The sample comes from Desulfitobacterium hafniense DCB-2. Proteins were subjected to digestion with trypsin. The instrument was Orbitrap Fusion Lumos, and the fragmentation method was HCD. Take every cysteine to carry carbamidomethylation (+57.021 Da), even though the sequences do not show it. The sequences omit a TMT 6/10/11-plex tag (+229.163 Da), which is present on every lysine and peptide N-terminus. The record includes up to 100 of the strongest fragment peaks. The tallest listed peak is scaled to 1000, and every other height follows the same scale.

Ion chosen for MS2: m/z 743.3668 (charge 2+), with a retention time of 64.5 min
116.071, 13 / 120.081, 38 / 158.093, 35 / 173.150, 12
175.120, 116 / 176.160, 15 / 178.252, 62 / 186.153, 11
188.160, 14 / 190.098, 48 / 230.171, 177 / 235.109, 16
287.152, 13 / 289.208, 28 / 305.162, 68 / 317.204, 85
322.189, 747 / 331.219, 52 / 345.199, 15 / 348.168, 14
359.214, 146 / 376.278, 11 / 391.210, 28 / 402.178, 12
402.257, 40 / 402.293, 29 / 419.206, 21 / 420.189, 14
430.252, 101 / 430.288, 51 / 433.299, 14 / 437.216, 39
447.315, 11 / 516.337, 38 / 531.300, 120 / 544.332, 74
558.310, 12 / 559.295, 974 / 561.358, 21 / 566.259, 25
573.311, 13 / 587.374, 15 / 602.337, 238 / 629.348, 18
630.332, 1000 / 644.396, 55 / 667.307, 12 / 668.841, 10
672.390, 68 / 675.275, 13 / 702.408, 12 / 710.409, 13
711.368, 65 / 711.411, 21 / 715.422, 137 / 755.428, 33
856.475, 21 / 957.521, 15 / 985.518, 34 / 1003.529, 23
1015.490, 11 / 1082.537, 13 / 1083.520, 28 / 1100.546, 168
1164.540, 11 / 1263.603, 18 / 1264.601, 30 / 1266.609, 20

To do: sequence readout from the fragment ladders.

Taking the precursor at m/z 743.3668 with its charge of 2+, we get a neutral mass of 1484.719 Da.

y series from the C-terminal end, starting value H2O + H+ (19.018):
y1 175.120: +156.102 = R
y2 322.189: +147.069 = F
y3 437.216: +115.027 = possibly D
y4 566.259: +129.043 = E
y5 667.307: +101.048 = T
Gap between the last y ion and the whole peptide (MH+): 818.42 = an unresolved gap

b ladder (N-terminus first), start = proton (1.007):
b1 317.204: +316.197 = S with the terminal +229.16
b2 430.288: +113.084 = L/I
b3 544.332: +114.044 = N
b4 672.390: +128.058 = Q
b? 1164.540: +492.150 = an unresolved gap
From the last b ion to the whole peptide (MH+ - H2O): 303.18 = maybe F + R; order not shown

Joining the ladders at b 672.390 and y 667.307: 147.04 = M(+15.99)

So far the sequence reads SLNQM[Oxidation]TE[gap 115.027]FR, with masses in place of the unread parts. Leu and Ile weigh the same, so both are written L.

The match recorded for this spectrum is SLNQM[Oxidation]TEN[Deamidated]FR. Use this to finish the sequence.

115.027 Da is N[Deamidated], whose residues add up to 115.027.
Its calculated mass is 1484.713 Da, and the precursor gives 1484.719.

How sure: 0.99
Ions assigned: y2 (322.189), whole tag (230.171), b8-CH4SO (1100.546), y1 (175.120), b1 (317.204), b3 (544.332), y2-NH3 (305.162), b4 (672.390), parent-CH4SO++ (711.368), a4 (644.396), b2 (430.288), y3 (437.216), imm. F (120.081), a3 (516.337), y1-NH3 (158.093), b7-CH4SO (985.518), b5-CH4SO (755.428), a2 (402.293), a1 (289.208), y4 (566.259), y3-H2O (419.206), b6-CH4SO (856.475), y3-NH3 (420.189), y5 (667.307), b8 (1164.540)